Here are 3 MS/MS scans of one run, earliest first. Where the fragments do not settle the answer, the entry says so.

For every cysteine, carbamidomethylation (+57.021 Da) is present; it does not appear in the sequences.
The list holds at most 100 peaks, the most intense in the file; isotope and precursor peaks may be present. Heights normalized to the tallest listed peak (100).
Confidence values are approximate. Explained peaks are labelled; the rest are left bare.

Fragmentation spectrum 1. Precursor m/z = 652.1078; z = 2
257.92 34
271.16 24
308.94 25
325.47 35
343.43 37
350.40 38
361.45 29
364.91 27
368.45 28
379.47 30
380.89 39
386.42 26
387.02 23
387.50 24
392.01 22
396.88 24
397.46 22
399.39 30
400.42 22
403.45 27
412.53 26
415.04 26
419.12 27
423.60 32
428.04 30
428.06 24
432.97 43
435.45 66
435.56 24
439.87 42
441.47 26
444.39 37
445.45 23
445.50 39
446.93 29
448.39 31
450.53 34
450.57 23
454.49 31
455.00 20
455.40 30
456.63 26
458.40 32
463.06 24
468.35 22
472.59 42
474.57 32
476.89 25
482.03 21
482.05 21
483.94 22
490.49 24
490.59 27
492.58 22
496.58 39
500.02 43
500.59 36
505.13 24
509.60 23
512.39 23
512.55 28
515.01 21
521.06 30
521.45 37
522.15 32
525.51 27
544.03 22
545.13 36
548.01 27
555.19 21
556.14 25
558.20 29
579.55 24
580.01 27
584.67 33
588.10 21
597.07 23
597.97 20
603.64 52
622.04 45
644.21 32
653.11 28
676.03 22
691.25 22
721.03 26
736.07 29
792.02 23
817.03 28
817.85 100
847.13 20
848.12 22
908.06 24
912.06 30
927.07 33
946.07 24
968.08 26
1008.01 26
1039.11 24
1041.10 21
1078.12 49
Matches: no peptide assigned

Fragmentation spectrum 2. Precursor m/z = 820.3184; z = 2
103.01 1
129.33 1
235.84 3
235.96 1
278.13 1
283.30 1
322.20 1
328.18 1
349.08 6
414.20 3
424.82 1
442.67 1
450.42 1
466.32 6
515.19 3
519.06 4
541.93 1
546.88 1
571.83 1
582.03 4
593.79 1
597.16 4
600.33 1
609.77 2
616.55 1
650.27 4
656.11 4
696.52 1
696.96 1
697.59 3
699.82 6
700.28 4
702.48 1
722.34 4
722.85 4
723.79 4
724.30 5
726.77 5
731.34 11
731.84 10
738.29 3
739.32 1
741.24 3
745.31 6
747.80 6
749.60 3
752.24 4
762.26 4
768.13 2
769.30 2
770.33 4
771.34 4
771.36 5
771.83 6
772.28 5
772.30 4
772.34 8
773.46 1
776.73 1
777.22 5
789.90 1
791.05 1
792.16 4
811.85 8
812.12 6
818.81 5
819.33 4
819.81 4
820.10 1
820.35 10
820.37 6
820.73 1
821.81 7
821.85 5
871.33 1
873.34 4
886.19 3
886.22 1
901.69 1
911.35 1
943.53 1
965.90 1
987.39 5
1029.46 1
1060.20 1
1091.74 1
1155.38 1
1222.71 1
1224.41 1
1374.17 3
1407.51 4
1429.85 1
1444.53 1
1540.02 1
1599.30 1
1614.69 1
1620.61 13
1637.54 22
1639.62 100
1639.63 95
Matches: no reliable match

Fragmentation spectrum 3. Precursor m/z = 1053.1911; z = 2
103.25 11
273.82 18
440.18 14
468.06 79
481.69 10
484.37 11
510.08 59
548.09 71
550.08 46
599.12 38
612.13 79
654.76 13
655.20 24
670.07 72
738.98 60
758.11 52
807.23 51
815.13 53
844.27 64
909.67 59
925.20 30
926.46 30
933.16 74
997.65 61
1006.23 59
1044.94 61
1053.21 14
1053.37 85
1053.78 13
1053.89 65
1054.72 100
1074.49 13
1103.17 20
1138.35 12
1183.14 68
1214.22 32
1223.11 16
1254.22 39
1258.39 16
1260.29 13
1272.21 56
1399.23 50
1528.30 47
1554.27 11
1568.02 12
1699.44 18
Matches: not identified

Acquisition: This sample is of Homo sapiens origin. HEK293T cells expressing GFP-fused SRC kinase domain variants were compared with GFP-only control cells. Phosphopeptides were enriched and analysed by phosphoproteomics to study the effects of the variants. The protease used was trypsin.